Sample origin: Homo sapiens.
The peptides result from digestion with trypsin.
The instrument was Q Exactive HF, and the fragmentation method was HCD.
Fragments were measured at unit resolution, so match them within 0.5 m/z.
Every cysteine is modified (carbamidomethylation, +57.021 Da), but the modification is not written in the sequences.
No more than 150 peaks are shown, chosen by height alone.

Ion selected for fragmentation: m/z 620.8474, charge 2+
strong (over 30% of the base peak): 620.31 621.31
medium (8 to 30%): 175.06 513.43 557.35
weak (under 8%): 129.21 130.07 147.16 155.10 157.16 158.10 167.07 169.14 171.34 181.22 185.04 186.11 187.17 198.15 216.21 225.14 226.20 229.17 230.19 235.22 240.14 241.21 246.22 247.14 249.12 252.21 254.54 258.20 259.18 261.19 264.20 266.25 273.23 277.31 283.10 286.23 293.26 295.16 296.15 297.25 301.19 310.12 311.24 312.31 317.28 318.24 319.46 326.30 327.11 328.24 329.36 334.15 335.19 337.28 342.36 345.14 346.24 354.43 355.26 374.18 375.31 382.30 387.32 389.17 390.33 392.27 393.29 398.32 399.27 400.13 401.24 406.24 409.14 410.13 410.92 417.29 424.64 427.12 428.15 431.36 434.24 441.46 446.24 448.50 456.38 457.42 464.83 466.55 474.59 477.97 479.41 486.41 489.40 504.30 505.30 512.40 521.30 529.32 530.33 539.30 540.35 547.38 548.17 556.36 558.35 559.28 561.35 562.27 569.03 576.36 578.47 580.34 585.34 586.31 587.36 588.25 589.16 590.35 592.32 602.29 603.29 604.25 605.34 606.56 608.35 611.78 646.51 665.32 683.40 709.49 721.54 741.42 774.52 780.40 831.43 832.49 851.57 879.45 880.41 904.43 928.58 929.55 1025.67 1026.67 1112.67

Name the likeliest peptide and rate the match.
KSPPGQVTEAVK
Match probability: 99%

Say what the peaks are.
[(129.21, "y1-H2O"), (147.16, "y1"), (198.15, "b2-H2O"), (216.21, "b2"), (229.17, "y2-NH3"), (246.22, "y2"), (317.28, "y3"), (382.30, "a4"), (392.27, "b4-H2O"), (393.29, "b4-NH3"), (446.24, "y4"), (464.83, "y9²⁺"), (513.43, "y10²⁺"), (529.32, "y5-H2O"), (547.38, "y5"), (611.78, "precursor-H2O²⁺"), (646.51, "y6"), (774.52, "y7"), (831.43, "y8"), (832.49, "y8 13C"), (928.58, "y9"), (929.55, "y9 13C"), (1025.67, "y10"), (1026.67, "y10 13C"), (1112.67, "y11")]

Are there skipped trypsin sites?
Missed sites: 1, after K1.

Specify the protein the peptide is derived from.
Aldo-keto reductase family 1 member B1 (AKR1B1, P15121), residues 22 to 33.

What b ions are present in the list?
b2.